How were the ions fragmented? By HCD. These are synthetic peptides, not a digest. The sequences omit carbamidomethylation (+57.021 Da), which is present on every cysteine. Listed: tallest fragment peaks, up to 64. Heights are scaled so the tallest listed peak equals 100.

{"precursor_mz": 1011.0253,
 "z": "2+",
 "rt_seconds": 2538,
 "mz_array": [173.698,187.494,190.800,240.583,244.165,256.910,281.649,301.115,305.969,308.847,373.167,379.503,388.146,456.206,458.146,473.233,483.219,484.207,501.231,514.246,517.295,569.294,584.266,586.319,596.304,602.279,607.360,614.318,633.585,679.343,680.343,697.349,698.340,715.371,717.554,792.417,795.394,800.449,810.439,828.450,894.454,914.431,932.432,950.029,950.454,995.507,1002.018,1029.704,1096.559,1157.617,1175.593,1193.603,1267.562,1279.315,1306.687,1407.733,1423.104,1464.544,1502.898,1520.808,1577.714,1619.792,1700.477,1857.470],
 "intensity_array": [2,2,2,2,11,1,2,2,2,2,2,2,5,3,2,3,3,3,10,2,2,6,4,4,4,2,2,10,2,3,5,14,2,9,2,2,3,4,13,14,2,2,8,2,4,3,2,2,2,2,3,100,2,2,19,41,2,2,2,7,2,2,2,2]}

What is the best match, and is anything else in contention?
LSGDQITLPTTVDYSSVPK 99%

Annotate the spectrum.
244.165 y2; 301.115 int(GDQ); 373.167 b4; 388.146 int(SGDQ); 473.233 a5; 483.219 b5-H2O; 484.207 b5-NH3; 501.231 b5; 517.295 y5; 586.319 a6; 596.304 b6-H2O; 614.318 b6; 697.349 b7-H2O; 698.340 b7-NH3; 715.371 b7; 795.394 y7; 800.449 a8; 810.439 b8-H2O; 828.450 b8; 894.454 y8; 995.507 y9; 1002.018 parent-H2O 2+; 1096.559 y10; 1175.593 y11-H2O; 1193.603 y11; 1306.687 y12; 1407.733 y13; 1520.808 y14

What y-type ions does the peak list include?
y2, y5, y7, y8, y9, y10, y11, y12, y13 and y14.

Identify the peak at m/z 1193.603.
The peak at m/z 1193.603 is assigned to y11, which represents the last 11 residues (PTTVDYSSVPK), charge 1+.

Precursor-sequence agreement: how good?
The error is -0.2 ppm, given a calculated m/z of 1011.0255.

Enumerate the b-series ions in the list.
b4, b5, b6, b7 and b8.